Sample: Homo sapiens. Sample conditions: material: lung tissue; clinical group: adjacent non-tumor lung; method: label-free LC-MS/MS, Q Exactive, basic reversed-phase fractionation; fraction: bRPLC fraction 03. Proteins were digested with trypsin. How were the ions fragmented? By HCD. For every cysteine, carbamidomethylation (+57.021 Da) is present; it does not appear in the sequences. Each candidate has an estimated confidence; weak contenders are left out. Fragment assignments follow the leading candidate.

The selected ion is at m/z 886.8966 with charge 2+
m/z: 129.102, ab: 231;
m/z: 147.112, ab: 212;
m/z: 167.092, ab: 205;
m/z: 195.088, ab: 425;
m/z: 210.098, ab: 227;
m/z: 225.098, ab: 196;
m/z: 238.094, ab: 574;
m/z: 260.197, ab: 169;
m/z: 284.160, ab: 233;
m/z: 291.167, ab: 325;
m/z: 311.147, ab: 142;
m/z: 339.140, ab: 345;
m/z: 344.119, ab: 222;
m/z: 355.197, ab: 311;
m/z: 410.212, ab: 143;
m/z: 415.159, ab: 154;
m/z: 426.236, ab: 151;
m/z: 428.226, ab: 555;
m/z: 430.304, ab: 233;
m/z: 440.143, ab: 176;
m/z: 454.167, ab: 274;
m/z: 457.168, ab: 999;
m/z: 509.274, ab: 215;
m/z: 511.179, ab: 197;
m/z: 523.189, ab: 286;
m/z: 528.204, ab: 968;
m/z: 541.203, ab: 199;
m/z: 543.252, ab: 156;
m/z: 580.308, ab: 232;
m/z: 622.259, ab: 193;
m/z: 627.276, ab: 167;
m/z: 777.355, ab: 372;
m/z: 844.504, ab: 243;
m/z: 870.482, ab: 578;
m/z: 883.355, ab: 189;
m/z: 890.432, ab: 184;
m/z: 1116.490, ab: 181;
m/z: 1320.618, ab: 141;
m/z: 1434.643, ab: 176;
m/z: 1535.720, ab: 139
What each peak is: 147.112 y1+, 291.167 y3+, 428.226 y4+, 543.252 y5+, 777.355 y7+, 890.432 y8+, 1434.643 y13+, 1535.720 y14+, 238.094 b2+, 339.140 b3+, 454.167 b4+, 541.203 b5+, 883.355 b8+, 129.102 y1-H2O+, 410.212 y4-H2O+, 1116.490 y10-NH3+, 523.189 b5-H2O+, 622.259 b6-H2O+, 210.098 a2+, 311.147 a3+, 225.098 internal-HS
Proposed sequence: (carb)-GHTDSVQDISFDHSGK, probability 99%
Modified residues: carbamylation on the N-terminus; Molecular formula: C73H109N23O29; Theoretical neutral mass: 1771.7762 Da; Precursor mass error: +1.4 ppm; Share of listed intensity explained: 47%; Bond coverage: 10 of 15; From protein: Platelet-activating factor acetylhydrolase IB subunit beta (PAFAH1B1, P43034); Position in protein: 148-163; Protein's organism: Homo sapiens; Precursor neutral mass: 1771.779 Da